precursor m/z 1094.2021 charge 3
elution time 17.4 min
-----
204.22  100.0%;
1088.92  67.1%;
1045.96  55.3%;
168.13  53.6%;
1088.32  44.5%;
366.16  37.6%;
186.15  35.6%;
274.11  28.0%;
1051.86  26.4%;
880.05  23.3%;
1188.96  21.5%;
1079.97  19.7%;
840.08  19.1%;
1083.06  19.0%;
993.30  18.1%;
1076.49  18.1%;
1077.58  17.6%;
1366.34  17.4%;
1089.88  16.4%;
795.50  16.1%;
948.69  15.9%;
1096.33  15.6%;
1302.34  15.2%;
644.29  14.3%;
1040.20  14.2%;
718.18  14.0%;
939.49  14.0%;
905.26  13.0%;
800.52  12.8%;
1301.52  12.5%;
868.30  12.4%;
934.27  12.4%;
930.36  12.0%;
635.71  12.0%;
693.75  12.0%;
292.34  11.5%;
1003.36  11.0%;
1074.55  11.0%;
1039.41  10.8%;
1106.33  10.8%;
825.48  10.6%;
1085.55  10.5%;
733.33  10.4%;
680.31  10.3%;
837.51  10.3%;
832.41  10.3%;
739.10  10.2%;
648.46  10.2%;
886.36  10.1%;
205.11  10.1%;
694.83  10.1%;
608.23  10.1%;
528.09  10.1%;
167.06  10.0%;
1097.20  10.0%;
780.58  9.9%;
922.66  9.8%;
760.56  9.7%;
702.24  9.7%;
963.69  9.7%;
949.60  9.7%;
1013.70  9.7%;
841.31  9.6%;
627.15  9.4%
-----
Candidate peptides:
* GAPPAREPELSHSGSERPEHTGLLMGGPSGGGR, probability 90%
Molecular formula: C136H218N46O47S; Calculated monoisotopic mass: 3279.5803 Da; Matched intensity: 18%; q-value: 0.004; Protein: Basal cell adhesion molecule (Bcam, Q9R069); Location: 580-612; Species: Mus musculus; Order not shown by the fragments: G1-A2, P3-R6, P8-G14, S15-E16, R17-E19, H20-M25, G26-R33
Explained peaks: 644.29 is y8, 840.08 is y17²⁺, 868.30 is y26³⁺, 1366.34 is y27²⁺, 1051.86 is y31³⁺, 693.75 is b14²⁺, 993.30 is b19²⁺, 366.16 is a5, 880.05 is b17²⁺ or b25³⁺, 905.26 is b9 or y27-H2O³⁺, 1301.52 is y26²⁺ or a13

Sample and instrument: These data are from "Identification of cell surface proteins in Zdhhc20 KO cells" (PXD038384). Sample species: Mus musculus. The sample: material: pancreatic cancer cells; genotype: wild type (parental); extract: cell surface biotinylation enrichment. Cleaved with trypsin. The instrument in this experiment was Orbitrap Fusion Lumos; ions were fragmented by HCD. MS2 resolution: low (0.5 m/z tolerance).